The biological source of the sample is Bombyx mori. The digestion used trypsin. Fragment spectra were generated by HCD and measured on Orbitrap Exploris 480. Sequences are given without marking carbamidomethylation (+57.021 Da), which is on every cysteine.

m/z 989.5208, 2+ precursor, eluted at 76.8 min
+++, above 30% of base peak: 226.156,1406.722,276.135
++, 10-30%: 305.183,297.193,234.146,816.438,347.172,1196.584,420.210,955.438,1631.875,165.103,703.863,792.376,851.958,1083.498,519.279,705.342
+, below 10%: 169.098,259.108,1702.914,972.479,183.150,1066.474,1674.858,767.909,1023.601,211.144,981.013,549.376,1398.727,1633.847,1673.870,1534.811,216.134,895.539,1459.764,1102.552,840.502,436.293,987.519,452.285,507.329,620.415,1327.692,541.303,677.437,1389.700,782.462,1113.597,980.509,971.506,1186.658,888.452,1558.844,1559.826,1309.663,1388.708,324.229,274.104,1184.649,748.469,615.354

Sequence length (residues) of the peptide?
Number of residues: 18.

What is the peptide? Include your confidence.
FQAPKPILQYSGEVDASK
Assignment confidence: 0.99
Runners-up: none close

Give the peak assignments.
226.156 = PK internal, 1406.722 = y13+, 276.135 = b2+, 305.183 = y3+, 297.193 = APK internal, 234.146 = y2+, 816.438 = y15++, 347.172 = b3+, 1196.584 = y11+, 420.210 = y4+, 955.438 = y9+, 1631.875 = y15+, 703.863 = y13++, 792.376 = y8+, 851.958 = y16++, 1083.498 = y10+, 519.279 = y5+, 705.342 = y7+, 169.098 = AP internal, 259.108 = b2-NH3+, 1702.914 = y16+, 183.150 = PI-CO internal, 1066.474 = y10-NH3+, 767.909 = y14++, 1023.601 = b9+, 211.144 = PI internal, 981.013 = p-NH3++, 549.376 = PKPIL internal, 1673.870 = b15+, 1534.811 = y14+, 216.134 = y2-H2O+, 895.539 = b8+, 1459.764 = b13+, 436.293 = PKPI internal, 452.285 = PILQ internal, 677.437 = PKPILQ internal, 1389.700 = y13-NH3+, 782.462 = b7+, 980.509 = p-H2O++, 1186.658 = b10+, 1558.844 = b14+, 1309.663 = y12+, 1388.708 = y13-H2O+, 324.229 = PIL internal, 274.104 = SGE internal, 615.354 = PILQY internal

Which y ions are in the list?
y2, y3, y4, y5, y7, y8, y9, y10, y11, y12, y13, y14, y15 and y16.

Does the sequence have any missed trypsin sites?
It has none.

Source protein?
Carboxylic ester hydrolase (692374, B2ZDZ0), residues 83 to 100.

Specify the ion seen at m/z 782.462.
The ion observed at m/z 782.462 is b7+. It represents the first 7 residues (FQAPKPI), charge 1+.